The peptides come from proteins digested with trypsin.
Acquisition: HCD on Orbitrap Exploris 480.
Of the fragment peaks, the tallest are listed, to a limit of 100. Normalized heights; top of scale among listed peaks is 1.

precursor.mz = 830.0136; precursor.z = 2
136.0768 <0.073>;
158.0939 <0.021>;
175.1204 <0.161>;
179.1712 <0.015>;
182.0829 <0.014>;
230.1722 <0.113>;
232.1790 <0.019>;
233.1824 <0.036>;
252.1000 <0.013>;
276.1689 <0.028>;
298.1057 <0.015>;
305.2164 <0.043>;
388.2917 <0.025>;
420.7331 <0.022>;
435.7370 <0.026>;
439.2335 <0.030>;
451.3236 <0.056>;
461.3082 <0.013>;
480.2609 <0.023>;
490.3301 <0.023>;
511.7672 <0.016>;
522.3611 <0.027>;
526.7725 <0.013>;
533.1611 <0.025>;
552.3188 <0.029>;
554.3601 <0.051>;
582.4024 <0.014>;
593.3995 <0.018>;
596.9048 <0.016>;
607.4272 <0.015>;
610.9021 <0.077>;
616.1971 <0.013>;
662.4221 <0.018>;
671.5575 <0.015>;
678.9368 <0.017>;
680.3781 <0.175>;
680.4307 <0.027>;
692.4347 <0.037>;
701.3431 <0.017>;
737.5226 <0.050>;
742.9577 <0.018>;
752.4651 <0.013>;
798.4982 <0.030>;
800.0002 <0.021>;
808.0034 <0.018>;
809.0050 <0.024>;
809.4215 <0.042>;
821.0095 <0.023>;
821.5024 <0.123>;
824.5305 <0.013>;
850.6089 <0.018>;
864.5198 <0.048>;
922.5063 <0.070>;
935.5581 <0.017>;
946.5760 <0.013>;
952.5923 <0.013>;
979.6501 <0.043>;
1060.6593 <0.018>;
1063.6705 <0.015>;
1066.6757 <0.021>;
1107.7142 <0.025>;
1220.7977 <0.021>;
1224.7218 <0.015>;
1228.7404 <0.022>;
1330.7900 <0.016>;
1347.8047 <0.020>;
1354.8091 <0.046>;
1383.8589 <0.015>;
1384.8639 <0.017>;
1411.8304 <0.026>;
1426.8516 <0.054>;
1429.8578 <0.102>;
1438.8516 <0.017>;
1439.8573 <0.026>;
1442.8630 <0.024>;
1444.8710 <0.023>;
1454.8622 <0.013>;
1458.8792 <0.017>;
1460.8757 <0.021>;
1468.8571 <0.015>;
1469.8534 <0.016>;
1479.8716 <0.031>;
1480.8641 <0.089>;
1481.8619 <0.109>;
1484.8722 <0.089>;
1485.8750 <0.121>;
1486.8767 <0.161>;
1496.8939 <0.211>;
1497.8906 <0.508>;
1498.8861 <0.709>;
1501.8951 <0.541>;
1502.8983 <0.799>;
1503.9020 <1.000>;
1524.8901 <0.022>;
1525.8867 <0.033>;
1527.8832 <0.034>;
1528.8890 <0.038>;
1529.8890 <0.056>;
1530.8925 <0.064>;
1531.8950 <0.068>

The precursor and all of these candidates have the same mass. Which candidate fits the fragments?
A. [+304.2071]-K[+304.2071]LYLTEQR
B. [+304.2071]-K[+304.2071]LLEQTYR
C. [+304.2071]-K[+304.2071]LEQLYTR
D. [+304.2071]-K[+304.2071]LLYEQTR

Selected: C, [+304.2071]-K[+304.2071]LEQLYTR. b and y ions with a match: 7 for A, 10 for B, 17 for C and 10 for D.

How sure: secure
Fragment matches: [(136.0768, "Imm-Y"), (158.0939, "y1-NH3"), (175.1204, "y1"), (276.1689, "y2"), (305.2164, "cleaved tag"), (439.2335, "y3"), (552.3188, "y4"), (554.3601, "b4++"), (610.9021, "b5++"), (680.3781, "y5"), (692.4347, "b6++"), (737.5226, "b1"), (742.9577, "b7++"), (809.4215, "y6"), (821.0095, "parent-H2O++"), (821.5024, "parent-NH3++"), (850.6089, "b2"), (922.5063, "y7"), (979.6501, "b3"), (1107.7142, "b4"), (1220.7977, "b5"), (1383.8589, "b6"), (1384.8639, "b6 isotope")]